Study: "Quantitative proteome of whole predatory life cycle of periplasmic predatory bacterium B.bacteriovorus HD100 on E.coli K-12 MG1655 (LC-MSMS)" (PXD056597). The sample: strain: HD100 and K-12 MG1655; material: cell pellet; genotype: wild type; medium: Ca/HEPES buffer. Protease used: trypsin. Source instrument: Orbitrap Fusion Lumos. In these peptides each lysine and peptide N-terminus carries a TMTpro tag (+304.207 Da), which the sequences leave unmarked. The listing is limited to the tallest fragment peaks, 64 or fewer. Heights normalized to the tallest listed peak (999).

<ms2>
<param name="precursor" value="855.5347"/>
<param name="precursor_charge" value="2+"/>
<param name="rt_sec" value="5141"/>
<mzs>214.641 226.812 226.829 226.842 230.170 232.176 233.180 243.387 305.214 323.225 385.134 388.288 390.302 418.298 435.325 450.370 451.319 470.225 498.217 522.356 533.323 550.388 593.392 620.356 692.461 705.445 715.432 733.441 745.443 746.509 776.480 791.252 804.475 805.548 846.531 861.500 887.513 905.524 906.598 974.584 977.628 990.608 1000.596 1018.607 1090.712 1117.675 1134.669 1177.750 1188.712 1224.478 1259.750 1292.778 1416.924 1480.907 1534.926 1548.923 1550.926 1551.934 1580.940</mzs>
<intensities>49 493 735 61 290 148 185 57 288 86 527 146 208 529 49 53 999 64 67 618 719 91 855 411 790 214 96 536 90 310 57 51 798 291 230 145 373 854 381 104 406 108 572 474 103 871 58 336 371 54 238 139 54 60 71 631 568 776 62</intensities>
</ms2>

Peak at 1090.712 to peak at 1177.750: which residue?
A difference of 87.038 is observed; it matches serine (S), residue mass 87.032.

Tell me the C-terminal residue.
Lysine, symbol K.

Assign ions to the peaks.
m/z 451.319: y1
m/z 522.356: y2
m/z 593.392: y3
m/z 692.461: y4
m/z 805.548: y5
m/z 906.598: y6
m/z 977.628: y7
m/z 1090.712: y8
m/z 1177.750: y9
m/z 1292.778: y10
m/z 418.298: b1
m/z 533.323: b2
m/z 620.356: b3
m/z 733.441: b4
m/z 804.475: b5
m/z 905.524: b6
m/z 1018.607: b7
m/z 1117.675: b8
m/z 1188.712: b9
m/z 1259.750: b10
m/z 715.432: b4-H2O
m/z 887.513: b6-H2O
m/z 1000.596: b7-H2O
m/z 390.302: a1
m/z 705.445: a4
m/z 776.480: a5
m/z 990.608: a7
m/z 846.531: prec-H2O++
m/z 305.214: cleaved tag

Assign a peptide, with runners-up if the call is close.
  LDSLATIVAAK | 99%

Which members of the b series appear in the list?
b1, b2, b3, b4, b5, b6, b7, b8, b9 and b10.

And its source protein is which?
DUF4142 domain-containing protein (Bd0172, Q6MRB8), residues 97 to 107.